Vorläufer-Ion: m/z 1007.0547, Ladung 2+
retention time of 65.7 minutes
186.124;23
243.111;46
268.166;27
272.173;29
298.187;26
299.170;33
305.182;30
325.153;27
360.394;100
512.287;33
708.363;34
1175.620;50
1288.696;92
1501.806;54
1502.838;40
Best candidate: GIQNVNVLSEDEALLLSAK - strong, 90%
Mods: none
Chemical formula: C87H149N23O31
Monoisotopic mass: 2012.0790 Da
Bonds covered: 5 of 18
Neutral mass: 2012.095 Da
Order taken from the database: G1-Q3, N4-V5, N6-V7, S9-L16, S17-K19
Fragment annotation: y3 at 305.182; y11 at 1175.620; y12 at 1288.696; y14 at 1501.806; b3 at 299.170; b5 at 512.287; b7-NH3 at 708.363; QN internal at 243.111

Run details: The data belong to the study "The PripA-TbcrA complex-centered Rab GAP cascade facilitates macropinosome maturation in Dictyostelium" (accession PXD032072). The sample was prepared from Dictyostelium discoideum. Proteolysis: trypsin. Mass spectrometer: Q Exactive. Fragmentation method: HCD.